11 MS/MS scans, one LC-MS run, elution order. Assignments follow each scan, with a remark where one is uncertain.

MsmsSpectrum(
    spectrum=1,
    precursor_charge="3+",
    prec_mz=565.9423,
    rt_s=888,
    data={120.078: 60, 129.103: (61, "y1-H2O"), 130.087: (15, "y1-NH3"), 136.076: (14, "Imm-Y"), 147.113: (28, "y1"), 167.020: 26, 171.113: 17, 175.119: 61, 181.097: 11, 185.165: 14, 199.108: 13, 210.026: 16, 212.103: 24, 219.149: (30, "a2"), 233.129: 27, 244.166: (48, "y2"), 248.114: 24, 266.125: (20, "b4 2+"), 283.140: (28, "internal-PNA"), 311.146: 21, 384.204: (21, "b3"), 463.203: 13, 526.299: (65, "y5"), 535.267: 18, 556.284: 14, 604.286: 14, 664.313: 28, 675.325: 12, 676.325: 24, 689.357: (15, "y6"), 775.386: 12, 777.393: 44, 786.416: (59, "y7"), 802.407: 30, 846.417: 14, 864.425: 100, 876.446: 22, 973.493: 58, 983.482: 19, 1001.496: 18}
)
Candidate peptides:
* FVHM[Oxidation]GANHPYPNAPK (high, 98%)
Bonds covered: 7 of 14

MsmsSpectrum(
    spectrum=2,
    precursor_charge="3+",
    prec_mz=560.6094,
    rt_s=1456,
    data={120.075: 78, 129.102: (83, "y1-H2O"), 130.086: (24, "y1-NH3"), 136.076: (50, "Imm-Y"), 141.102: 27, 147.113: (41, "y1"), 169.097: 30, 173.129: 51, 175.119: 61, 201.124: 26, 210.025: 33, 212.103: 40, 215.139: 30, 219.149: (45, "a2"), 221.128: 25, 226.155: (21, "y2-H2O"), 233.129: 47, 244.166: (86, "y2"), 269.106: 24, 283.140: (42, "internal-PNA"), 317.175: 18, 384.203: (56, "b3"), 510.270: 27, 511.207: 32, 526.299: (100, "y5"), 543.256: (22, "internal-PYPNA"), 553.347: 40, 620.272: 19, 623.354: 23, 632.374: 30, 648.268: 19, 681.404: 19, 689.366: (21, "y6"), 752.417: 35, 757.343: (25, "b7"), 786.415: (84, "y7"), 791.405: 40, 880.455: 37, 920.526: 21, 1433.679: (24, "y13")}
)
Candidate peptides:
* FVHMGANHPYPNAPK (high, 99%)
Bonds covered: 8 of 14

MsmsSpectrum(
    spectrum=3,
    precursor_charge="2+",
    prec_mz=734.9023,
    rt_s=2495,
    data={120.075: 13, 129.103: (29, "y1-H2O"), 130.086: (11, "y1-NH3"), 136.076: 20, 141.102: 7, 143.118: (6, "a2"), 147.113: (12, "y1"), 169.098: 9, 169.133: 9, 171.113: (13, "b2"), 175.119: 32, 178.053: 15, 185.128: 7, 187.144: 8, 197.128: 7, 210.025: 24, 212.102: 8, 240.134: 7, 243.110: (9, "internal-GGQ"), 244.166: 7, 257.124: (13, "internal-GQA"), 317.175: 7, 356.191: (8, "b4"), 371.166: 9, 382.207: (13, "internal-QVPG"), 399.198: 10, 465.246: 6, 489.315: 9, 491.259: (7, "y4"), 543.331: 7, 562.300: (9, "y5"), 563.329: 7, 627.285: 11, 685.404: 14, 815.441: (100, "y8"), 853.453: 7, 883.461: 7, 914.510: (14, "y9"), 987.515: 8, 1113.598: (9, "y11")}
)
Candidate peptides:
* LGGQAQVPGVAGTWK (high, 99%)
Bonds covered: 7 of 14

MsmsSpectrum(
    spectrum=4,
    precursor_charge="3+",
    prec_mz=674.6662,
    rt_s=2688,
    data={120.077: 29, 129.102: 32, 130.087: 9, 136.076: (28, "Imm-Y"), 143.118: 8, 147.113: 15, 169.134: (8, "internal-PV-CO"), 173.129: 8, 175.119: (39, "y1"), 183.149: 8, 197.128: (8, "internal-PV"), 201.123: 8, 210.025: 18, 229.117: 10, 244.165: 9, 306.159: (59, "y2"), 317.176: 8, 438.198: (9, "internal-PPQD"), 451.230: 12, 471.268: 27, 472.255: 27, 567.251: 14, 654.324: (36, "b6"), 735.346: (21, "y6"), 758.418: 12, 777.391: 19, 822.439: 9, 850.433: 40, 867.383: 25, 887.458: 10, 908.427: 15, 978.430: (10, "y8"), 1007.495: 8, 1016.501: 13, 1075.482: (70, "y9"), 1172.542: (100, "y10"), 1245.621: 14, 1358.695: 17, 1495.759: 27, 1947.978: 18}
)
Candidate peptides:
* TKGGYFPVPPQDSVQDMR (fairly high, 90%)
Bonds covered: 7 of 17

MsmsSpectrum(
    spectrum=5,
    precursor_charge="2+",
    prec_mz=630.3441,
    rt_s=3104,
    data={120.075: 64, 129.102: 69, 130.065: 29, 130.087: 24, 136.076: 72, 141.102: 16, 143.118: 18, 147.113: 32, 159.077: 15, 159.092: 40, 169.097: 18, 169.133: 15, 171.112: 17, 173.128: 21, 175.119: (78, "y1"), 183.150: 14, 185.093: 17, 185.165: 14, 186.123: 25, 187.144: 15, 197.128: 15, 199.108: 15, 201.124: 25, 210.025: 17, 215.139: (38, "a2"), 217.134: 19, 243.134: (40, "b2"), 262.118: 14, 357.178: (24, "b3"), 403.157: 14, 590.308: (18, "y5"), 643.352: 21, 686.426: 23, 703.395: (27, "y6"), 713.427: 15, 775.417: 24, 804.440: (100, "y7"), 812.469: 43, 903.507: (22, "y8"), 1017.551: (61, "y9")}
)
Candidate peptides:
* LENVTLNMLGR (high, 99%)
Bonds covered: 6 of 10

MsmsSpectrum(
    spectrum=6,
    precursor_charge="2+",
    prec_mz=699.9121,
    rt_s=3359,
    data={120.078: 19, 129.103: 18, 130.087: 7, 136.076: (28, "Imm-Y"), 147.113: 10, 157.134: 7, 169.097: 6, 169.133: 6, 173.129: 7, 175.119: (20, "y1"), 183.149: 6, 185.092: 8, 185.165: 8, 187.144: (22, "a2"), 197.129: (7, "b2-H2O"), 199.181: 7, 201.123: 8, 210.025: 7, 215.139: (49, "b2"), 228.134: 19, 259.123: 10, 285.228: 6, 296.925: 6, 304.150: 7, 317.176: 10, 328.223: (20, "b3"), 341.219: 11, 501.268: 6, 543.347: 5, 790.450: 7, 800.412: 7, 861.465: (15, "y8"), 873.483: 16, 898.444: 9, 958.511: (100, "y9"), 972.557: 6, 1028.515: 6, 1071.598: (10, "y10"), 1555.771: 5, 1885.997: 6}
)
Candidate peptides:
* TLIIPPQLGYGAR (fairly high, 90%)
Bonds covered: 5 of 12

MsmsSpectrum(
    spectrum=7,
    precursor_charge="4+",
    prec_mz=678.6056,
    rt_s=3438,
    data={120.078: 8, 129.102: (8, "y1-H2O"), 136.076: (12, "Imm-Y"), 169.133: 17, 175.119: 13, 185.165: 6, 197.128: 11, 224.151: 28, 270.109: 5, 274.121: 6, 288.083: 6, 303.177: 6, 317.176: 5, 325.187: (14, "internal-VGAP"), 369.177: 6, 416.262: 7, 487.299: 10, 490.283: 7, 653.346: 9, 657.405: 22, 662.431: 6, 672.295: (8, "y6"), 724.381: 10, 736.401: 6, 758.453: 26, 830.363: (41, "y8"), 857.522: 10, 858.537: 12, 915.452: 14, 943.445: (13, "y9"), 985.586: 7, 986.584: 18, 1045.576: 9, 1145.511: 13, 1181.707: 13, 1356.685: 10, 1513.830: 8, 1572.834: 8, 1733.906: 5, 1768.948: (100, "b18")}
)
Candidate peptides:
* SLSVGAPKSGTELNSRAILSAAGM[Oxidation]SYK (low, 60%)

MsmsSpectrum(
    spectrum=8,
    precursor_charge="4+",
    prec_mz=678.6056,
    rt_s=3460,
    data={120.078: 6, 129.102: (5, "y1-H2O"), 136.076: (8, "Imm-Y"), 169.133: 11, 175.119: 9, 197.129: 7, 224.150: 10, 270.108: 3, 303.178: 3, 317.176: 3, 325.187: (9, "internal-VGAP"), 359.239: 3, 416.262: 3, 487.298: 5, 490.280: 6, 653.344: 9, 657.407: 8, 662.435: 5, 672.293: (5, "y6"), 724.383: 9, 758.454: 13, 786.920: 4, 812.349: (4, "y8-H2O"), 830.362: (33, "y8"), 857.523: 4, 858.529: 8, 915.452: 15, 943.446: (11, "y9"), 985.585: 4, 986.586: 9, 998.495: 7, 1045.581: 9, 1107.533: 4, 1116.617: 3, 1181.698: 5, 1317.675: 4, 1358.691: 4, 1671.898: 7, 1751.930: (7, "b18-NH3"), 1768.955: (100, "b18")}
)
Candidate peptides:
* SLSVGAPKSGTELNSRAILSAAGM[Oxidation]SYK (low, 60%)

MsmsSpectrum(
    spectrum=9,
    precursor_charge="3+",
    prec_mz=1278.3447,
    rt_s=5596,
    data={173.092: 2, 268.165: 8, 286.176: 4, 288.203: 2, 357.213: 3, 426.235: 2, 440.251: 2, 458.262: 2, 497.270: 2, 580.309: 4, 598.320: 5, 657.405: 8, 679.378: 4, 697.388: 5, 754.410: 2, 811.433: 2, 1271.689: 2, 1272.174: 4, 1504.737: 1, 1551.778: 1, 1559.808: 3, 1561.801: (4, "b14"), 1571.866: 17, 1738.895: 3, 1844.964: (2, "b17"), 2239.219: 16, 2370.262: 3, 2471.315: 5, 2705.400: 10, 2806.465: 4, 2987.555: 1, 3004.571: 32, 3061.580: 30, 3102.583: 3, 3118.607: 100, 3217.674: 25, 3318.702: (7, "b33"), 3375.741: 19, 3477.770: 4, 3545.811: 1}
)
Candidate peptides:
* ERIYALPEGDGGRFGILIYTATAGAQGTLGGLVATAPR (low, 60%)

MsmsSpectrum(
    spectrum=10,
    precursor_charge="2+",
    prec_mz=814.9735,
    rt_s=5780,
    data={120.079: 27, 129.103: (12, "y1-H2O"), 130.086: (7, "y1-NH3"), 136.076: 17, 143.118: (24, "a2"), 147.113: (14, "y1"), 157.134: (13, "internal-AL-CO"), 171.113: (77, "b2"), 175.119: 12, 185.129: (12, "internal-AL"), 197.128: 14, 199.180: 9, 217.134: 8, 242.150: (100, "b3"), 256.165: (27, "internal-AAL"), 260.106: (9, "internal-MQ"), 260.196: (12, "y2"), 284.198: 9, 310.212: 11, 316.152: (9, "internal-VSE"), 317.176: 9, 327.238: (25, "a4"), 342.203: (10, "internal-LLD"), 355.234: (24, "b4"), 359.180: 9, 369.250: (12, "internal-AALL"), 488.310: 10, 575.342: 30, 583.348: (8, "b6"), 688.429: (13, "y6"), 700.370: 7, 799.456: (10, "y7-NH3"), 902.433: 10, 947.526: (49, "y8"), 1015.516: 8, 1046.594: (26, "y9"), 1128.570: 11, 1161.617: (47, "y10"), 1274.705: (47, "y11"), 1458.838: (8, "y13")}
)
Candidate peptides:
* VAALLDVMQVSEIIK (high, 99%)
Bonds covered: 9 of 14

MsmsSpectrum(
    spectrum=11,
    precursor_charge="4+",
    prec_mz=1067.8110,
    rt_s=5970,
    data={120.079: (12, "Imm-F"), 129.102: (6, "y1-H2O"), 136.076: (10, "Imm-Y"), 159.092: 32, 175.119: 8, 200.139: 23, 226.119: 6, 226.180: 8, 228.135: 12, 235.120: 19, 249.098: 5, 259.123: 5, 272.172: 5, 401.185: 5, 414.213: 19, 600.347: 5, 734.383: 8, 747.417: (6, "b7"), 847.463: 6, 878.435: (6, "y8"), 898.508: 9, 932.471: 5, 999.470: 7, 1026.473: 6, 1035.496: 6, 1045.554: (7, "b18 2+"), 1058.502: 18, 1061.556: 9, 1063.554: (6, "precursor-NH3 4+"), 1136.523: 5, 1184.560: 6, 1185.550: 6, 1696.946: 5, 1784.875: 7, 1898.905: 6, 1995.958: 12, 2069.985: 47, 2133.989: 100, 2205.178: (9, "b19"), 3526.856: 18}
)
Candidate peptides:
* KGTTPYVTHFIFRPLMSIDTAELGKATTLEAVGTTQNMK (low, 60%)

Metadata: The protease here was trypsin. Data acquired on Q Exactive.